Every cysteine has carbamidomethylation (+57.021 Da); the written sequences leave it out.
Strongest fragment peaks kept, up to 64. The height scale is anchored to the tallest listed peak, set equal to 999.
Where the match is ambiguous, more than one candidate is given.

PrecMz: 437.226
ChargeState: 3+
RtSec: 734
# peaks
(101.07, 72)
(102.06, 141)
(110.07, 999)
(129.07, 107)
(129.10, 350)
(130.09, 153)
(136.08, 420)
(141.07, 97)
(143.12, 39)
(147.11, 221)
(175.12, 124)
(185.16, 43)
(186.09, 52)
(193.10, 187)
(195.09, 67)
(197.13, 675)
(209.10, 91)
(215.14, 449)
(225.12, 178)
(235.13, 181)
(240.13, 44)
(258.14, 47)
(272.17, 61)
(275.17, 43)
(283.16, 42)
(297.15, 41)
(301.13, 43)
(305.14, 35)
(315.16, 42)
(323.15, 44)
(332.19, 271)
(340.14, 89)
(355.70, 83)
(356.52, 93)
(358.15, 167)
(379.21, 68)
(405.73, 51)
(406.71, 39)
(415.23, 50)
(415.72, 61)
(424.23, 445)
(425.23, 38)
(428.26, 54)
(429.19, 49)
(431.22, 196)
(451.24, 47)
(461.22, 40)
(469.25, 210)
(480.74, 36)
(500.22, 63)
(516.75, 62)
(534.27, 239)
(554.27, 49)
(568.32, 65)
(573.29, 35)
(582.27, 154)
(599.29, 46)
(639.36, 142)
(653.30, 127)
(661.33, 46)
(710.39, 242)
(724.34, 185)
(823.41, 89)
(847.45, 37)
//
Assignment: ELGYHAAVHGQK, 99%
Chemical formula: C58H88N18O17
Calculated mass: 1308.6575 Da
Cleavages seen: 9 of 11
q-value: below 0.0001
Source protein: Exodeoxyribonuclease III (BHS09_25950, A0AAE6G365)
Neutral mass: 1308.656 Da
Order taken from the database: E1-L2, G3-Y4
Peak assignments: immonium Q at 101.07 | a1 at 102.06 | immonium H at 110.07 | y1-H2O at 129.10 | y1-NH3 at 130.09 | immonium Y at 136.08 | y1 at 147.11 | internal GQ at 186.09 | internal HG at 195.09 | internal HA at 209.10 | a2 at 215.14 | b2-H2O at 225.12 | y4++ at 235.13 | y2-NH3 at 258.14 | y2 at 275.17 | internal YH at 301.13 | y3-NH3 at 315.16 | internal HGQ at 323.15 | y3 at 332.19 | y7++ at 355.70 | y10+++ at 356.52 | internal GYH at 358.15 | internal HAAV at 379.21 | y8-NH3++ at 415.72 | y8++ at 424.23 | internal GYHA at 429.19 | parent-H2O+++ at 431.22 | y4-H2O at 451.24 | y4 at 469.25 | b9-H2O++ at 480.74 | y10++ at 534.27 | y5 at 568.32 | b5-H2O at 582.27 | y6 at 639.36 | b6-H2O at 653.30 | y7 at 710.39 | b7-H2O at 724.34 | b8-H2O at 823.41 | y8 at 847.45

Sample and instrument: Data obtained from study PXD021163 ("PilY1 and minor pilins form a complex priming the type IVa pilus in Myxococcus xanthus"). Sample species: Myxococcus xanthus DK 1622. Enzyme used for proteolysis: trypsin. Note that the instrument was Q Exactive.